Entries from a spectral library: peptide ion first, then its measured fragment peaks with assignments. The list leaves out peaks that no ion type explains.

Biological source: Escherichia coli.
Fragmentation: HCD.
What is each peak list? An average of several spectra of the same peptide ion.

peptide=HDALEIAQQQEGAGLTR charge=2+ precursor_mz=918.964
moz: 175.119 intensity: 976 annotation: y1
moz: 242.149 intensity: 459 annotation: internal AGL
moz: 253.093 intensity: 999 annotation: b2
moz: 306.119 intensity: 259 annotation: b3-H2O
moz: 324.130 intensity: 498 annotation: b3
moz: 437.212 intensity: 374 annotation: b4
moz: 566.255 intensity: 594 annotation: b5
moz: 574.330 intensity: 286 annotation: y6
moz: 679.341 intensity: 526 annotation: b6
moz: 1087.551 intensity: 395 annotation: y10
moz: 1158.583 intensity: 741 annotation: y11
moz: 1271.664 intensity: 359 annotation: y12
moz: 1400.715 intensity: 266 annotation: y13
Confidence: 0.99